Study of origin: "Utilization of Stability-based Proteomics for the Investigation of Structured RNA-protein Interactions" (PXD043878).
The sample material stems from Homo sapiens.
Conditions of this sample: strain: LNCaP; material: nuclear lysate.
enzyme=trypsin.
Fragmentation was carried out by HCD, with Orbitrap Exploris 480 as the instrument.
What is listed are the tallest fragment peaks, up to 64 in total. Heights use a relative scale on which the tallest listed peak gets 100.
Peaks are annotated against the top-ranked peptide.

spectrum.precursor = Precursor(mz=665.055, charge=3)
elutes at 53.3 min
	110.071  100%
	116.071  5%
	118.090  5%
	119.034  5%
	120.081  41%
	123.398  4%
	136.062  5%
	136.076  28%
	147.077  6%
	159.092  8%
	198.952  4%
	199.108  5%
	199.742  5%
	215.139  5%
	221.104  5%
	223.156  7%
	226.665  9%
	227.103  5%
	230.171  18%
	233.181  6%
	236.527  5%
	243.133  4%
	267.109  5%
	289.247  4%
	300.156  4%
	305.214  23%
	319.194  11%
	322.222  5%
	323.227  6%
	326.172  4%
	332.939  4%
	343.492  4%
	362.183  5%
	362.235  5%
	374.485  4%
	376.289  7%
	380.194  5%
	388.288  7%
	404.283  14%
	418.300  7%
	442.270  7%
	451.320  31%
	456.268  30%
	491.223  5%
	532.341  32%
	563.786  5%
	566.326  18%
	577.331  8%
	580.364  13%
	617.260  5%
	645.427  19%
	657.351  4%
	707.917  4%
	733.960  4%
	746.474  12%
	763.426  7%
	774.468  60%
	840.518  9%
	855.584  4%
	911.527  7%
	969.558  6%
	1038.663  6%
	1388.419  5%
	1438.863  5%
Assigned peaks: 451.320 -> y1 +K(+304.21), 580.364 -> y2 +E, 840.518 -> y4 +FL, 969.558 -> y5 +E, 404.283 -> b1 +(+304.21)-V, 532.341 -> b2 +Q, 645.427 -> b3 +L, 774.468 -> b4 +E, 911.527 -> b5 +H, 456.268 -> b5²⁺, 577.331 -> b7²⁺ +LE, 376.289 -> a1, 746.474 -> a4, 215.139 -> internal-LE-CO, 243.133 -> internal-LE, 267.109 -> internal-EH, 362.183 -> internal-LEH-H2O, 380.194 -> internal-LEH, 110.071 -> imm H, 120.081 -> imm F, 305.214 -> tag ion
Candidate sequences:
1. (+304.21)-VQLEHLEFLEK(+304.21) | 0.99
Chemical formula: C80[13C]14H151N17[15N]4O25
Calculated monoisotopic mass: 1992.1541 Da
Explained intensity: 61%
Cleavages seen: 9 of 10
Protein match: 1-phosphatidylinositol 4,5-bisphosphate phosphodiesterase beta-4 (PLCB4, Q15147)
Location: 1139-1149
Precursor neutral mass: 1992.143 Da
Order not fixed by the main ion series: F8-L9